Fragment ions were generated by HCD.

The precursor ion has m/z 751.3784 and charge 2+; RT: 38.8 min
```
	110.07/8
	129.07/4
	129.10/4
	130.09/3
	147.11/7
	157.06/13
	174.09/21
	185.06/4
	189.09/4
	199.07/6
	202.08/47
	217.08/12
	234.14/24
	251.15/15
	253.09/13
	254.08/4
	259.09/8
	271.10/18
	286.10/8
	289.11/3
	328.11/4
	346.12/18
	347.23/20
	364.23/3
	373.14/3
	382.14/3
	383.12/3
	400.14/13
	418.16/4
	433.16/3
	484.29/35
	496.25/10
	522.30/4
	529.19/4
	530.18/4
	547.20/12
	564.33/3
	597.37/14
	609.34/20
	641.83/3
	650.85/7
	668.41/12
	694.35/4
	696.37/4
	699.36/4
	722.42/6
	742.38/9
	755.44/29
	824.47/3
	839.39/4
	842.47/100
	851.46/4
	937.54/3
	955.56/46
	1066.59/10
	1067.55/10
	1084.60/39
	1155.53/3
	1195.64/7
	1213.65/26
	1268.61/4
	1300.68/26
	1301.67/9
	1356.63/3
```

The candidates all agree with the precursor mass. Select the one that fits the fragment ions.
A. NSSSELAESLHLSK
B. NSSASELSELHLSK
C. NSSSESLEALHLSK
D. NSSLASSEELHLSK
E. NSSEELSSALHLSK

Candidate E.

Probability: 0.99
Annotated peaks: Imm-H = 110.07 | y1-H2O = 129.10 | y1-NH3 = 130.09 | y1 = 147.11 | a2 = 174.09 | b2-NH3 = 185.06 | int. SE-CO = 189.09 | int. SE-H2O = 199.07 | b2 = 202.08 | int. SE = 217.08 | y2 = 234.14 | int. LH = 251.15 | int. EE = 259.09 | b3-H2O = 271.10 | b3 = 289.11 | int. SEE-H2O = 328.11 | int. SEE = 346.12 | y3 = 347.23 | int. LHL = 364.23 | b4-H2O = 400.14 | b4 = 418.16 | int. SSEE = 433.16 | y4 = 484.29 | b5-H2O = 529.19 | b5-NH3 = 530.18 | b5 = 547.20 | y5 = 597.37 | y12-H2O^2 = 641.83 | y12^2 = 650.85 | y6 = 668.41 | y13^2 = 694.35 | precursor-H2O^2 = 742.38 | y7 = 755.44 | y8-H2O = 824.47 | y8 = 842.47 | y9-H2O = 937.54 | y9 = 955.56 | y10-H2O = 1066.59 | y10 = 1084.60 | b11 = 1155.53 | y11-H2O = 1195.64 | y11 = 1213.65 | b12 = 1268.61 | y12 = 1300.68